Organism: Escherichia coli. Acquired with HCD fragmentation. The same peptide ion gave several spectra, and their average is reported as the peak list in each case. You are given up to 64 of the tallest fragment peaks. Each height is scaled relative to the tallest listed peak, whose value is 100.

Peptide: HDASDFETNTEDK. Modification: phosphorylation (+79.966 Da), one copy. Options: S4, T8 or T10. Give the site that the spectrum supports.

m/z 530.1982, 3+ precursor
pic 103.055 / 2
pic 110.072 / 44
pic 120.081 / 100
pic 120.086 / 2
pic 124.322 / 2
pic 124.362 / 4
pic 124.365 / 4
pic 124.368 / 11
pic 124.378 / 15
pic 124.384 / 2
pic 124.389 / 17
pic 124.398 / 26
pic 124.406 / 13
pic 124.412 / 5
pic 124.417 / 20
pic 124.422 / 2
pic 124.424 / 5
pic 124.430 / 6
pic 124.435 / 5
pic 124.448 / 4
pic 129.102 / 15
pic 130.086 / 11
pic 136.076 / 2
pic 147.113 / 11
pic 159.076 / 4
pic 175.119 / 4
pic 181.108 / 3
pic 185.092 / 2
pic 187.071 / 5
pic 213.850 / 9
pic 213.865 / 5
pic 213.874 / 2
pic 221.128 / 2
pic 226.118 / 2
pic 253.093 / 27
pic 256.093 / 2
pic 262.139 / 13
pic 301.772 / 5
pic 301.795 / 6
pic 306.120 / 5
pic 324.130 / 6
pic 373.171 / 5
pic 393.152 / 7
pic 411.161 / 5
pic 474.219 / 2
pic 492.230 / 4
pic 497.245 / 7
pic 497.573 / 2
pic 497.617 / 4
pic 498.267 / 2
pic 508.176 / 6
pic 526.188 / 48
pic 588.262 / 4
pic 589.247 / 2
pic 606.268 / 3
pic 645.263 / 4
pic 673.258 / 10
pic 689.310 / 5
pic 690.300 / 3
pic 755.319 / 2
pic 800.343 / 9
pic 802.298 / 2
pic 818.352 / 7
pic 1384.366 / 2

y4 at 492.230 and y5 at 606.268: consistent with T8, not with T10. The site that agrees with b4 at 411.161, b5 at 526.188 and b6 at 673.258 is T8 and not S4. HDASDFET[+79.9663]NTEDK, with T8 as the site.

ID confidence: 98%
Ion assignments: y1 147.113, y2 262.139, y4 492.230, y5 606.268, b2 253.093, b3 324.130, b4 411.161, b5 526.188, b6 673.258, b7 802.298, y1-H2O 129.102, y1-NH3 130.086, y3-H2O 373.171, y4-H2O 474.219, y5-H2O 588.262, y5-NH3 589.247, y6-H3PO4 689.310, y7-H3PO4 818.352, b3-H2O 306.120, b4-H2O 393.152, b5-H2O 508.176, a6 645.263, int. AS 159.076, int. DA 187.071, imm. H 110.072, imm. F 120.081